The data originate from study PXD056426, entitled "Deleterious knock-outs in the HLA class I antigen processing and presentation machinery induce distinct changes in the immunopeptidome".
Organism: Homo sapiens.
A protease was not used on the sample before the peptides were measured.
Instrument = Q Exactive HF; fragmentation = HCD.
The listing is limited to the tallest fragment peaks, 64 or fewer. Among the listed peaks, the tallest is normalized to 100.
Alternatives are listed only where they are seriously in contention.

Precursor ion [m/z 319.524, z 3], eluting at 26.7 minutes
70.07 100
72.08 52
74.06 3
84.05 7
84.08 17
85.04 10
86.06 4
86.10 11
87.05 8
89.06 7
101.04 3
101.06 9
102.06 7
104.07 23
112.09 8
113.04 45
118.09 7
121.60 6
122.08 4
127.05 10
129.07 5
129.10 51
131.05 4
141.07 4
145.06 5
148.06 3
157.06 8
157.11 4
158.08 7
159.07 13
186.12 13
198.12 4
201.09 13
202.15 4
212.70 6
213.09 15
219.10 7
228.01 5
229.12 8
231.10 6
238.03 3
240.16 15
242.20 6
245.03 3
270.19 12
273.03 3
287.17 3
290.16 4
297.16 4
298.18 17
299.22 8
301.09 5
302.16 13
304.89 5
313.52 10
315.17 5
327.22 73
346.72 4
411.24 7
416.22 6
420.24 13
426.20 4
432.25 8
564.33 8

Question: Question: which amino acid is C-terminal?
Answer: Valine, V.

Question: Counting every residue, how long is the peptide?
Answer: A total of 9 residues.

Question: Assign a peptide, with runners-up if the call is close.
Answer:
#1 RLGPTGKEV (very high, 99%)

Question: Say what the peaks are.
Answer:
m/z 70.07: imm P
m/z 72.08: imm V
m/z 74.06: imm T
m/z 84.05: imm E-H2O
m/z 84.08: imm K-NH3
m/z 86.10: imm L/I
m/z 102.06: imm E
m/z 112.09: imm R-NH3
m/z 118.09: y1
m/z 186.12: internal GK
m/z 229.12: y2-H2O
m/z 242.20: a2
m/z 270.19: b2
m/z 287.17: internal TGK
m/z 297.16: internal GKE-H2O
m/z 299.22: a3
m/z 313.52: precursor-H2O+++
m/z 315.17: internal GKE
m/z 327.22: b3
m/z 346.72: b7-H2O++
m/z 411.24: b8-H2O++
m/z 416.22: internal TGKE
m/z 420.24: b8++
m/z 432.25: y4
m/z 564.33: b6-H2O

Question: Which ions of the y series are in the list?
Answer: y1 and y4.

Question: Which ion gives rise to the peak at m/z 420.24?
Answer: The peak at m/z 420.24 comes from b8++, that is, the first 8 residues (RLGPTGKE), charge 2+.